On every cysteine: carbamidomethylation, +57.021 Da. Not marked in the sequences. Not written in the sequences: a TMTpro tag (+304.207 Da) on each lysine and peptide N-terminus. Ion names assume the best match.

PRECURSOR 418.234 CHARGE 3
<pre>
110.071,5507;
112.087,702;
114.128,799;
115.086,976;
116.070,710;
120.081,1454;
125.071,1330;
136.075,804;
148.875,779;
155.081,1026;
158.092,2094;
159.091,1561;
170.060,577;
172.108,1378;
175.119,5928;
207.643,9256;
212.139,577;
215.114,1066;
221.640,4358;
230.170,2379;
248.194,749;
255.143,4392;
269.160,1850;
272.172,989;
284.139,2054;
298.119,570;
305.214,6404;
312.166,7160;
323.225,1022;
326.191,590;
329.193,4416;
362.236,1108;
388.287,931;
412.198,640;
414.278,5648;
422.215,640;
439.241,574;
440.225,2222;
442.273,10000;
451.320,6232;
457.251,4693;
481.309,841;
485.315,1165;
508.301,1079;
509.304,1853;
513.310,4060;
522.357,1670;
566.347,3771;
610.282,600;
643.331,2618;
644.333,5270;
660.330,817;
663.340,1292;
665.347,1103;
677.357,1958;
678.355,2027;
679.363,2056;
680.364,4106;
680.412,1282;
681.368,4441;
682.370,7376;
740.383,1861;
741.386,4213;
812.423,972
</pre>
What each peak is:
110.07 imm(H)
112.09 imm(R-NH3)
155.08 internal GP
158.09 y1-NH3
159.09 imm(W)
175.12 y1
215.11 y5(3+)
221.64 b1(2+)
255.14 y2-NH3
272.17 y2
284.14 internal PW
305.21 whole tag
312.17 y3-NH3
329.19 y3
412.20 internal PWQ
414.28 a1
439.24 y4-H2O
440.23 y4-NH3
442.27 b1
457.25 y4
485.32 a2
513.31 b2
643.33 y5
740.38 y6
Interpretation: HAPWQGPR (99%)
Theoretical neutral mass: 1251.6797 Da; Matched intensity: 50%; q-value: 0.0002; Source protein: Tensin-2 (Tns2, Q8CGB6); Location: 1014-1021; Protein's organism: Mus musculus; Measured neutral mass: 1251.680 Da

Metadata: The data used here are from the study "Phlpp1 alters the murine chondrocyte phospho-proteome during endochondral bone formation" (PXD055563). organism=Mus musculus. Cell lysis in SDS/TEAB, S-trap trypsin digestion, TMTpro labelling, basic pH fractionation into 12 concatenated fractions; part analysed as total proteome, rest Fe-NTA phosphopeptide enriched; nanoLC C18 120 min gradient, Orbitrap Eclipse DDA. The sample: material: chondrocytes; extract: total protein (unenriched); fraction: 05. The digestion used trypsin.